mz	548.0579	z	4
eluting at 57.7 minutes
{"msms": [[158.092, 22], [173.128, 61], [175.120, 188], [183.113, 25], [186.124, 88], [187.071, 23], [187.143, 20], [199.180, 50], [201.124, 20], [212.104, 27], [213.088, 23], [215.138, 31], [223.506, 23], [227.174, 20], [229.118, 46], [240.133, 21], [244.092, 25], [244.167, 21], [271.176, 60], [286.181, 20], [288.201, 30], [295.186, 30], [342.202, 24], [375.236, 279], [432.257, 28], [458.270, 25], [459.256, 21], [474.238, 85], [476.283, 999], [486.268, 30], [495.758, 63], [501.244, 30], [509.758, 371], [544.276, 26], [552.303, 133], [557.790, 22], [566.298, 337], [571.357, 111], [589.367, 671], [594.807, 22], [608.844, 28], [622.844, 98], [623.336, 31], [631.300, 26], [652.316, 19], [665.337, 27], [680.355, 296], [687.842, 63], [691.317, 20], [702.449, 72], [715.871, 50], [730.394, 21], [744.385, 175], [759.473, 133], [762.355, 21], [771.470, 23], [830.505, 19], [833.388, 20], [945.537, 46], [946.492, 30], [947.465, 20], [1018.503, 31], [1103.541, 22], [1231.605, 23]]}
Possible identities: {"(cam)-KAGVDHGPQALIDAGLLTSLR": 0.70, "K(cam)AGVDHGPQALIDAGLLTSLR": 0.10}
Localization is not certain.
Measured neutral mass: 2188.202 Da
Annotated peaks (top candidate): {"y1-17": 158.092, "internal-SL-28": 173.128, "y1": 175.120, "internal-SL-18": 183.113, "b1": 186.124, "internal-DA": 187.071, "internal-LT-28": 187.143, "internal-LI-28": 199.180, "internal-SL": 201.124, "internal-LT": 215.138, "internal-LI": 227.174, "internal-ID": 229.118, "b2-17": 240.133, "internal-DAG": 244.092, "y2-17": 271.176, "y5-18^2+": 286.181, "y2": 288.201, "y5^2+": 295.186, "internal-LID": 342.202, "y3": 375.236, "y4-18": 458.270, "y4-17": 459.256, "b9^2+": 474.238, "y4": 476.283, "b10-17^2+": 501.244, "b10^2+": 509.758, "b11-17^2+": 557.790, "b11^2+": 566.298, "y5-18": 571.357, "y5": 589.367, "b12^2+": 622.844, "b6": 665.337, "b13^2+": 680.355, "y6": 702.449, "b14^2+": 715.871, "b15^2+": 744.385, "y7": 759.473, "y8": 830.505, "y9": 945.537, "b9": 947.465, "b10": 1018.503}

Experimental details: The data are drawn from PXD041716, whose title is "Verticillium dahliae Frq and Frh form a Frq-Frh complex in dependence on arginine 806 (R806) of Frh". The origin of the sample is Verticillium dahliae JR2. Recorded for this sample: strain: JR2; material: mycelium; medium: simulated xylem medium (liquid); time: 2 days. The peptides come from proteins digested with trypsin. The mass spectrometer used was Q Exactive HF, with HCD as the fragmentation method.